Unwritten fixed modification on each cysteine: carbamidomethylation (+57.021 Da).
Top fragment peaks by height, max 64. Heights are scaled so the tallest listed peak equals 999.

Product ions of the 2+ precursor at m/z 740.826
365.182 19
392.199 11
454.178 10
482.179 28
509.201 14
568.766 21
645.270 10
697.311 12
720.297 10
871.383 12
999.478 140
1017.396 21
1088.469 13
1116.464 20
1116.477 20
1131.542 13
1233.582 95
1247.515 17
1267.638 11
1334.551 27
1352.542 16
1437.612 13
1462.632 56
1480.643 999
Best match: SCPHPSETVVMSK with a sodium ion in place of a proton (+21.982 Da) (unlocalised) - 0.90
From protein: Epididymal secretory glutathione peroxidase (Gpx5, P21765)
Location: 155-167
Taxon: Mus musculus
Peak labels: 365.182 y3; 999.478 y9; 568.766 y10++; 1233.582 y11; 697.311 y12++; 482.179 b4; 1017.396 b9; 509.201 b9++; 1116.477 b10; 1247.515 b11; 1334.551 b12; 1088.469 a10; 1480.643 p

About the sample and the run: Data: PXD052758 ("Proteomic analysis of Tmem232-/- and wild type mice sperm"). This one is from Mus musculus. Recorded for this sample: material: sperm from caudal epididymis; time: 8 weeks old; multiplexed genotypes: Tmem232 knockout and wild type. The digesting enzyme was trypsin. MS used: timsTOF Pro. The peak lists were processed by MaxQuant, which moves fragments of known charge to their 1+ m/z.